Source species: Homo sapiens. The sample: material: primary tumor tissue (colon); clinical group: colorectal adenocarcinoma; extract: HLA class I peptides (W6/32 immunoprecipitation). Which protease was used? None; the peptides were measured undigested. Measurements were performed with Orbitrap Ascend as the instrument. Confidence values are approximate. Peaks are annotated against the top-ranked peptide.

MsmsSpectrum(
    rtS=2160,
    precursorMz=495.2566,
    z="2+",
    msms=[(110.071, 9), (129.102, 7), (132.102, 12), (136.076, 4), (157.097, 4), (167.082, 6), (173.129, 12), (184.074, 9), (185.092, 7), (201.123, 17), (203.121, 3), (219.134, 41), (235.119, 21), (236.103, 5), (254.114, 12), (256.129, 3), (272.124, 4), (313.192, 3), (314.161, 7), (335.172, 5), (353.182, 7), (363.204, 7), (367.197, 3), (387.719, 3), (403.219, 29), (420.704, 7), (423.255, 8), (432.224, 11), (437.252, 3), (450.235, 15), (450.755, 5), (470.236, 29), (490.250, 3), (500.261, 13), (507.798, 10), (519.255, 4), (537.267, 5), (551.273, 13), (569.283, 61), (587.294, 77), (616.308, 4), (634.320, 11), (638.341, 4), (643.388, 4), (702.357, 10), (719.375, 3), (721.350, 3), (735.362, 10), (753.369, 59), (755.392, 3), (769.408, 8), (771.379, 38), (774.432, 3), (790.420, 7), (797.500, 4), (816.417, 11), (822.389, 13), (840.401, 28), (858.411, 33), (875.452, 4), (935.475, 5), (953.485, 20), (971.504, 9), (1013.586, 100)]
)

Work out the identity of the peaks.
132.102 = y1 +L | 219.134 = y2 +S | 403.219 = y4 +PS | 490.250 = y5 +S | 755.392 = y8 +PPA | 235.119 = b2 +HP | 500.261 = b5 +PPA | 587.294 = b6 +S | 771.379 = b8 +PS | 858.411 = b9 +S | 201.123 = y2-H2O | 314.161 = b3-H2O | 569.283 = b6-H2O | 753.369 = b8-H2O | 840.401 = b9-H2O | 420.704 = b9-H2O++ | 157.097 = internal SP-CO | 167.082 = internal SP-H2O | 185.092 = internal SP | 254.114 = internal SPS-H2O | 256.129 = internal PAS | 272.124 = internal SPS | 353.182 = internal PPAS | 363.204 = internal PPPA | 450.235 = internal PPPAS | 537.267 = internal PPASPS | 110.071 = imm. H

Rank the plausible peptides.
HPPPASPSSL [99%]

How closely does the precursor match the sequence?
Expected m/z 495.2562; deviation +0.9 ppm.

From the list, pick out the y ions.
y1, y2, y4, y5 and y8.

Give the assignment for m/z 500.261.
m/z 500.261, ion b5, the first 5 residues (HPPPA), charge 1+.